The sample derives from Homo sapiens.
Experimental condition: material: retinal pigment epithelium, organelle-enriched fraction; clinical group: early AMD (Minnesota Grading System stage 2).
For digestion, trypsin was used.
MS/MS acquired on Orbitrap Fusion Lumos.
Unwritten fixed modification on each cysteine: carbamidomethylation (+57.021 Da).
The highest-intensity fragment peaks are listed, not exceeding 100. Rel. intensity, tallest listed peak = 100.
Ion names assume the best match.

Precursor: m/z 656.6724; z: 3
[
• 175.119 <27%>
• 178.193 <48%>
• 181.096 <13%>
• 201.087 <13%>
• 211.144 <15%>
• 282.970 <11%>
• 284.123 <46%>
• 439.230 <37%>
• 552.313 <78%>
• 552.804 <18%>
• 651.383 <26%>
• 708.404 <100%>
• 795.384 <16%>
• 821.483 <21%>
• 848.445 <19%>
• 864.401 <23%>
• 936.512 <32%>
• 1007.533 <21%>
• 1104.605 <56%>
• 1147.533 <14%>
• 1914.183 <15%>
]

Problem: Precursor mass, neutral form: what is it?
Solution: 1966.995 Da, where the mass equals 3 times (m/z − 1.00728).

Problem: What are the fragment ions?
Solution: {"175.12": "y_1", "211.14": "int(IP)", "284.12": "int(PAD)", "439.23": "y_3", "552.31": "y_4", "552.80": "y_10++", "651.38": "y_5", "708.40": "y_6", "821.48": "y_7", "864.40": "b_9", "936.51": "y_8", "1104.61": "y_10", "1147.53": "b_12"}

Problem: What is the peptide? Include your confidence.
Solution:
  IGSSGFDSIPADLGVIYTR: confident

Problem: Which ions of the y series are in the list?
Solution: y1, y3, y4, y5, y6, y7, y8 and y10.